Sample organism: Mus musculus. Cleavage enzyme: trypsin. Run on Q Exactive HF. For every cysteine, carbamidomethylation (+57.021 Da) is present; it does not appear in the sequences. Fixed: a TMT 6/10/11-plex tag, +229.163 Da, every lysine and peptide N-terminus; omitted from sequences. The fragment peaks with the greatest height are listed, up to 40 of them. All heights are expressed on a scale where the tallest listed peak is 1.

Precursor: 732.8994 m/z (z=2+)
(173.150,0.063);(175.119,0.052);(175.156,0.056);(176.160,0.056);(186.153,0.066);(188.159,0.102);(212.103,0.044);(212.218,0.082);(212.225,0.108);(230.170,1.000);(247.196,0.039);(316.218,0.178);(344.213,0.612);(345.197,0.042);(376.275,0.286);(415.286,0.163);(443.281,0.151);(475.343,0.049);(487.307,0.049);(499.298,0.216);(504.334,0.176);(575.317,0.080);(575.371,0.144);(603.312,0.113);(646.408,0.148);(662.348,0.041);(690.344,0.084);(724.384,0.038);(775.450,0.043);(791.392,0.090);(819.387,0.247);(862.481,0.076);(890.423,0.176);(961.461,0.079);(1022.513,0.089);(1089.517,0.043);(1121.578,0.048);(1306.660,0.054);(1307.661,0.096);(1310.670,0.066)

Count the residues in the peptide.
It has 9 residues.

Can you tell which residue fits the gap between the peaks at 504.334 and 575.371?
A gap of 71.037 fits alanine (A), residue mass 71.037.

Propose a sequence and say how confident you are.
NVCSEAAQK
Assignment confidence: 99%
Lower-ranked matches: none found

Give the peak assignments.
230.170 → cleaved tag
316.218 → a1+
344.213 → b1+
376.275 → y1+
415.286 → a2+
443.281 → b2+
487.307 → y2-NH3+
504.334 → y2+
575.317 → a3+
575.371 → y3+
603.312 → b3+
646.408 → y4+
662.348 → a4+
690.344 → b4+
724.384 → precursor-NH3++
775.450 → y5+
791.392 → a5+
819.387 → b5+
862.481 → y6+
890.423 → b6+
961.461 → b7+
1022.513 → y7+
1089.517 → b8+
1121.578 → y8+

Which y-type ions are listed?
y1, y2, y3, y4, y5, y6, y7 and y8.

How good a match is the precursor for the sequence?
The calculated m/z comes out at 732.8977, for an error of +2.3 ppm.

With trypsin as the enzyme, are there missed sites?
Missed sites: 0.